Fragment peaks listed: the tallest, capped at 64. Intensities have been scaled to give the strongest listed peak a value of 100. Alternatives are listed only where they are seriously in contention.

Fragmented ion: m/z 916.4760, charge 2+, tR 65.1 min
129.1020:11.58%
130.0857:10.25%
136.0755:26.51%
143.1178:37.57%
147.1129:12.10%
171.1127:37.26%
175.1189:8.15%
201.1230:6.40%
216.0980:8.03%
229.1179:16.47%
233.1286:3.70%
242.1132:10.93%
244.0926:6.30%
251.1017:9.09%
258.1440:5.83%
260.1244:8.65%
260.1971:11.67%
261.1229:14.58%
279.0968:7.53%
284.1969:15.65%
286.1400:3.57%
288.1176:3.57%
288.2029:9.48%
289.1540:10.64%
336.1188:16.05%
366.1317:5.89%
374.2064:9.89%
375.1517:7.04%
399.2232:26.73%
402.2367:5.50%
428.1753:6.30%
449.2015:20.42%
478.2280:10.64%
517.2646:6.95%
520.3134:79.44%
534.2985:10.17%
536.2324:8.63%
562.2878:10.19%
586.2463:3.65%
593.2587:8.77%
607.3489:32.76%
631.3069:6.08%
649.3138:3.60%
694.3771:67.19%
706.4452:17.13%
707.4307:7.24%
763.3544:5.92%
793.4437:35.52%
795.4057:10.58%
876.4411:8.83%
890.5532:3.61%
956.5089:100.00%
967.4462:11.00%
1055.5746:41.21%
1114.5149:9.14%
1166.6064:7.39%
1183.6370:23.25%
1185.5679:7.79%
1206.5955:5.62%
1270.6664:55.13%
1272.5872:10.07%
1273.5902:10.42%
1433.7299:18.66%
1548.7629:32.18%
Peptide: GLIDYSQVYVSSPYIK
Confidence: confident
Elemental formula: C86H130N18O26 | Theoretical neutral mass: 1830.9404 Da | Explained intensity: 76% | Backbone bonds with an ion: 13 of 15 | Protein's organism: Psylliodes chrysocephalus | Precursor neutral mass: 1830.937 Da
Assignments:
mz,ion
956.5089,y8
520.3134,y4
694.3771,y6
1270.6664,y11
1055.5746,y9
143.1178,a2
171.1127,b2
793.4437,y7
607.3489,y5
1548.7629,y13
399.2232,b4
136.0755,Imm-Y
1183.6370,y10
1433.7299,y12
229.1179,internal ID
284.1969,b3
261.1229,internal PY
147.1129,y1
260.1971,y2
129.1020,y1-18
478.2280,internal YSQV
130.0857,y1-17
562.2878,b5
374.2064,internal PYI
251.1017,internal YS
876.4411,b8
216.0980,internal SQ
279.0968,internal DY
1166.6064,y10-17
201.1230,internal ID-28
631.3069,b6-18
366.1317,internal DYS
233.1286,internal PY-28
649.3138,b6

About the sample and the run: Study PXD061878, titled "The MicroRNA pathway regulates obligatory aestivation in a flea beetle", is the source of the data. The sample was taken from Psylliodes chrysocephalus. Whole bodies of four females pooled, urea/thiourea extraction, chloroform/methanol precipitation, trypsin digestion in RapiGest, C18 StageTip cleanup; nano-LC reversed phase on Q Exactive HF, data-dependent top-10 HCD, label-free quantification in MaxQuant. Sample conditions: material: whole body, adult females (pool of 4). Cleavage enzyme: trypsin. The fragmentation method was HCD.